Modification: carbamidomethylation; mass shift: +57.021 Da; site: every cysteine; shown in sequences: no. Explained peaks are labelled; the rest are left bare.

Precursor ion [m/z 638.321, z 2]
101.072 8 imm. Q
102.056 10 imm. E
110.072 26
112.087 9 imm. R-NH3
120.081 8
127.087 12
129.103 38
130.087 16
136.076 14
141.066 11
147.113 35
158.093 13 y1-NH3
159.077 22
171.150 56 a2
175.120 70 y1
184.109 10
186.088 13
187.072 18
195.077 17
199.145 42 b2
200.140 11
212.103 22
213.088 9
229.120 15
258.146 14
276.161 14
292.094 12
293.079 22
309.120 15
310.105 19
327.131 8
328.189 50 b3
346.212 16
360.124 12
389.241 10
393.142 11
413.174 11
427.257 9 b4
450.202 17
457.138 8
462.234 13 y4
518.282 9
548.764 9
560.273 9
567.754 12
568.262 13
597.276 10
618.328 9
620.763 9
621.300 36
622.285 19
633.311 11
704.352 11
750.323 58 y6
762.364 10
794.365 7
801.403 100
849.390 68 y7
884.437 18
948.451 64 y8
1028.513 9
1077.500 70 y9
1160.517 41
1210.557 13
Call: VVEVVCQGETR
Reliability: 99%
Mods: only the fixed ones
Formula: C52H90N16O19S
Calculated monoisotopic mass: 1274.6289 Da
Share of listed intensity explained: 39%
Bonds covered: 6 of 10
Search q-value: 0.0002

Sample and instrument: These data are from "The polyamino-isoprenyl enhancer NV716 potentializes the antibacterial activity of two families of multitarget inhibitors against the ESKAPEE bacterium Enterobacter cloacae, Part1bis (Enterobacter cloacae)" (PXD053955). The sample is from Enterobacter cloacae. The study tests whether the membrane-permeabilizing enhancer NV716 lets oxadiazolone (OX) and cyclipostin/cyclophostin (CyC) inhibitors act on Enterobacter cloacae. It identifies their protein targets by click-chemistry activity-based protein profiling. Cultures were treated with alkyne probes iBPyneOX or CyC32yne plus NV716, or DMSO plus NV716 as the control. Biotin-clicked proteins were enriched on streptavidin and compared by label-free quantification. Experimental condition: strain: ATCC 23355; material: cell lysate; extract: streptavidin enrichment of click-labelled proteins. Proteins were digested with trypsin. Measurements were performed with Q Exactive Plus as the instrument. Multiply charged fragments may be listed at their singly charged m/z, since the data were charge-deconvoluted.